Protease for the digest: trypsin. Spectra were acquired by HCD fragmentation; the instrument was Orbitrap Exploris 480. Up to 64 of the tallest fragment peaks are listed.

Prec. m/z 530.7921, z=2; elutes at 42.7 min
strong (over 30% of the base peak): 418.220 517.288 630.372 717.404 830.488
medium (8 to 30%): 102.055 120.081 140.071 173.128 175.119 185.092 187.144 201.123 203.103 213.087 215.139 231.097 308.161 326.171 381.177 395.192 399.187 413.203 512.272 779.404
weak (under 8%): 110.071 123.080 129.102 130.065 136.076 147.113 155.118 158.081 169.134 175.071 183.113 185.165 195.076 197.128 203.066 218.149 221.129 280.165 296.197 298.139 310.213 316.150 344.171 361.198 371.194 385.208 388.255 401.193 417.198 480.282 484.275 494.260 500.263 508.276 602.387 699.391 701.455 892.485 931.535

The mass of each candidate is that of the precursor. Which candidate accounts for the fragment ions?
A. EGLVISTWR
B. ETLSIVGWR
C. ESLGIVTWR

The answer is B. Counting the matched b and y ions gives 3 for A, 9 for B and 4 for C.

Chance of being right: 0.99
Peak labels: y6 (717.404) | y4 (517.288) | y3 (418.220) | y7 (830.488) | y5 (630.372) | b2-H2O (213.087) | b2 (231.097) | b4-H2O (413.203) | y1 (175.119) | internal LS-CO (173.128) | a2 (203.103) | b3-H2O (326.171) | internal LS (201.123) | internal TL-CO (187.144) | internal TL (215.139) | a1 (102.055) | internal TL-H2O (197.128) | internal LS-H2O (183.113) | y2 (361.198) | y3-NH3 (401.193) | y2-NH3 (344.171) | y4-NH3 (500.263) | y6-H2O (699.391) | y8 (931.535)